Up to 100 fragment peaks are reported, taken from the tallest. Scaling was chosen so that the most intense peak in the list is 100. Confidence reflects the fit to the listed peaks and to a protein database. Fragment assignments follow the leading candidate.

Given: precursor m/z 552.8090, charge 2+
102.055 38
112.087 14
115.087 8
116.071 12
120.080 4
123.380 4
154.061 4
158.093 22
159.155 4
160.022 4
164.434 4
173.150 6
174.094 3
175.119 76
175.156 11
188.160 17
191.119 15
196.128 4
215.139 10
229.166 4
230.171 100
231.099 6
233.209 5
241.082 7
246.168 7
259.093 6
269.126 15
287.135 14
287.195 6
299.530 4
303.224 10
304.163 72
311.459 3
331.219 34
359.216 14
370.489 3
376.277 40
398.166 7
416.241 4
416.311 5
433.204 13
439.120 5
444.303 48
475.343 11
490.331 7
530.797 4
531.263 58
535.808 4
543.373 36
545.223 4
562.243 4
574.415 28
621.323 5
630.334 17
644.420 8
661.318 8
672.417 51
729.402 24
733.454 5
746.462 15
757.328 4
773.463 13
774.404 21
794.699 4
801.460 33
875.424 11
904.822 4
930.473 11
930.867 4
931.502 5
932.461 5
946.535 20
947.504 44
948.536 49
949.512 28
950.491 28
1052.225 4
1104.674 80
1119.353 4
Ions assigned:
102.055 → immonium E
112.087 → immonium R-NH3
158.093 → y1-NH3
175.119 → y1
230.171 → cleaved tag
287.135 → y2-NH3
303.224 → a1
304.163 → y2
331.219 → b1
416.311 → a2
433.204 → y3
444.303 → b2
543.373 → b3
545.223 → y4-NH3
562.243 → y4
644.420 → a4
661.318 → y5
672.417 → b4
773.463 → a5
774.404 → y6
801.460 → b5
Suggested sequence: [TMT6plex]-TLVEEER [firm]
Cleavages seen: 6 of 6 | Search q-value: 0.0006 | Protein match: SRC kinase signaling inhibitor 1 (Srcin1, Q9QWI6) | Location: 780-786 | Precursor neutral mass: 1103.603 Da | Order not shown by the fragments: none

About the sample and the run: Species of origin: Mus musculus. Experimental condition: material: brain myelin; mixed conditions: wild type and FA2H knockout at 6, 13 and 17 months. The protein sample was treated with trypsin for digestion. Spectrometer: LTQ Orbitrap Velos. Processing: isotope clusters collapsed and converted to charge 1; other peaks left as measured.